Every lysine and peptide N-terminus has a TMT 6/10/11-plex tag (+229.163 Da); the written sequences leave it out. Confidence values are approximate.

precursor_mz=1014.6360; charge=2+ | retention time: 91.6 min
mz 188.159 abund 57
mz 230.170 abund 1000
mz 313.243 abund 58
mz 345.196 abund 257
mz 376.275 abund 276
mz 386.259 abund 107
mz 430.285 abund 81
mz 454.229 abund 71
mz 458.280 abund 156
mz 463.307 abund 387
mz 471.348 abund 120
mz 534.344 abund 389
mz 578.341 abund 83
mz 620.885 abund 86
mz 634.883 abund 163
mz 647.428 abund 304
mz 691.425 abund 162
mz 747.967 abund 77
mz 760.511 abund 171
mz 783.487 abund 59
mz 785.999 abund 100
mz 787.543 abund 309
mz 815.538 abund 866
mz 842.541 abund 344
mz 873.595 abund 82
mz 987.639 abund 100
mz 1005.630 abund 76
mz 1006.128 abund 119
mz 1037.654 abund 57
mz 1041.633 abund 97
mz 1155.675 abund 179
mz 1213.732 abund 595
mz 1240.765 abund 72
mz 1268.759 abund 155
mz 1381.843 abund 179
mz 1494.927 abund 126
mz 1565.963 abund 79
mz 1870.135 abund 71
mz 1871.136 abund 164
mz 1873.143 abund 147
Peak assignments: 376.275 y1 +K; 463.307 y2 +S; 534.344 y3 +A; 647.428 y4 +L; 760.511 y5 +L; 873.595 y6 +L; 987.639 y7 +N; 1213.732 y9 +PE; 785.999 y10²⁺ +K; 842.541 y11²⁺ +L; 345.196 b1 +D; 458.280 b2 +L; 815.538 b3 +K; 1041.633 b5 +PE; 1155.675 b6 +N; 578.341 b6²⁺; 1268.759 b7 +L; 634.883 b7²⁺; 1381.843 b8 +L; 691.425 b8²⁺; 1494.927 b9 +L; 747.967 b9²⁺; 1565.963 b10 +A; 783.487 b10²⁺; 430.285 a2; 787.543 a3; 1240.765 a7; 1005.630 precursor-H2O²⁺; 1006.128 precursor-NH3²⁺; 454.229 internal-PENL; 471.348 internal-LK; 230.170 whole tag
Best candidate: DLKPENLLLASK [0.99]
Error: -1.2 ppm | Backbone bonds with an ion: 10 of 11 | Precursor neutral mass: 2027.257 Da | Residues whose order the peaks leave open: P4-E5

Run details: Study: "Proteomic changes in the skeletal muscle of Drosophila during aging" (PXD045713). Species of origin: Drosophila melanogaster. Recorded for this sample: run type: fraction series; strain: w1118; material: thorax (skeletal muscle), male; mixed conditions: age 1 week and 8 weeks; fraction: 1. Protease used: trypsin. Data were collected with HCD fragmentation on Orbitrap Fusion.